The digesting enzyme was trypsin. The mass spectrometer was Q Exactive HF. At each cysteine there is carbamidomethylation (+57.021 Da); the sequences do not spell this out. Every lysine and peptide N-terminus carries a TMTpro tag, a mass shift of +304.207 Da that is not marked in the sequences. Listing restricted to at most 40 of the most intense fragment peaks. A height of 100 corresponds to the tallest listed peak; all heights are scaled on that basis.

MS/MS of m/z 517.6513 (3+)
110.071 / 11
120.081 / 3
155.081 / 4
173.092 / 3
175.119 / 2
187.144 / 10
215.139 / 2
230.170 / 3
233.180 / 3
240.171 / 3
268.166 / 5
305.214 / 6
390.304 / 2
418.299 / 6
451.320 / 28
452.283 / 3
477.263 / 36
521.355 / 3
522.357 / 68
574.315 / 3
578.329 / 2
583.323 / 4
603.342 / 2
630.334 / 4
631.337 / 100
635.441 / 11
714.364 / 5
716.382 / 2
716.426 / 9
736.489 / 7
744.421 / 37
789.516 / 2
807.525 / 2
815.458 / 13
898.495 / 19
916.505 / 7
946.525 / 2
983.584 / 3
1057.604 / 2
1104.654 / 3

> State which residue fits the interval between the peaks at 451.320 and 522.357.
A difference of 71.037 is observed; it matches alanine (A), residue mass 71.037.

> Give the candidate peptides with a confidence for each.
GDPGLATIAK
Match probability: 99%

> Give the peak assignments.
b4 at 631.34 | y2 at 522.36 | b5 at 744.42 | b2 at 477.26 | y1 at 451.32 | b7-H2O at 898.50 | b6 at 815.46 | y3 at 635.44 | internal TI-CO at 187.14 | a5 at 716.43 | y4 at 736.49 | b7 at 916.51 | intact tag at 305.21 | internal PGL at 268.17 | internal PG at 155.08 | internal AT at 173.09 | b3 at 574.32 | y5 at 807.53 | y5-H2O at 789.52 | a4 at 603.34 | internal TI at 215.14

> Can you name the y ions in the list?
y1, y2, y3, y4 and y5.

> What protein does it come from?
Gamma-aminobutyric acid receptor subunit alpha-1 (Gabra1, P62813), residues 381 to 390.